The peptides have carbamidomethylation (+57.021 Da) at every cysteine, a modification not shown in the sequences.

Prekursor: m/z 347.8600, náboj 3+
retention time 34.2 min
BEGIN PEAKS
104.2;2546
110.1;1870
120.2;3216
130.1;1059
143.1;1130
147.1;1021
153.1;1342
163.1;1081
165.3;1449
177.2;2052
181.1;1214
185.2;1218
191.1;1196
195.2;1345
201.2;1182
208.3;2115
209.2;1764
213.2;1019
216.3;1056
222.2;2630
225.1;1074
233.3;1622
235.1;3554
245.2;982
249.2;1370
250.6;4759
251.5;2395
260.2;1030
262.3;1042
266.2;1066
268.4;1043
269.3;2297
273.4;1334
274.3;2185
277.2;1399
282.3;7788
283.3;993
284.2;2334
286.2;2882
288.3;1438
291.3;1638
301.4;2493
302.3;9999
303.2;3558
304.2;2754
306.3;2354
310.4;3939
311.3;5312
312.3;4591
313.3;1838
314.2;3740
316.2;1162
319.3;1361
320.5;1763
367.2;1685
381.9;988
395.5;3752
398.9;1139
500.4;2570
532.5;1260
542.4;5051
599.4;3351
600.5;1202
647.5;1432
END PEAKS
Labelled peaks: no ion series assigned
Top candidate: no confident match
Measured neutral mass: 1040.558 Da

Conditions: Species sampled: Saccharomyces cerevisiae. The sample: material: cells; medium: synthetic complete medium (SILAC light/heavy); time: early logarithmic phase. The proteins underwent trypsin digestion. Note that the data were acquired on LTQ Orbitrap Velos with CID fragmentation. Fragments were measured at unit resolution, so match them within 0.5 m/z.